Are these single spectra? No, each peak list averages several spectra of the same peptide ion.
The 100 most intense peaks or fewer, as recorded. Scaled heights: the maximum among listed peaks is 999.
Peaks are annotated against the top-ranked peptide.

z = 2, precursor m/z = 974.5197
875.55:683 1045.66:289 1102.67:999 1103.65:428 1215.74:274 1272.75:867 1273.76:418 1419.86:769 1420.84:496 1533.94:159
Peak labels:
ion	m/z
y9	875.55
y11 +AV	1045.66
y12 +G	1102.67
y13 +L	1215.74
y14 +G	1272.75
y15 +F	1419.86
y12 isotope	1103.65
y14 isotope	1273.76
y15 isotope	1420.84
Leading candidate: GSTVAIFGLGAVGLAAMEGAR
Conf.: 90%
Also possible: -
Molecular formula: C85H142N24O26S | Monoisotopic mass: 1947.0248 Da | Matched intensity: 97% | Bond coverage: 6 of 20 | Organism: Zea mays

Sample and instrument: Taxonomy: Zea mays. Frag. method: HCD. Fragment masses are of low resolution, good to about 0.5 m/z.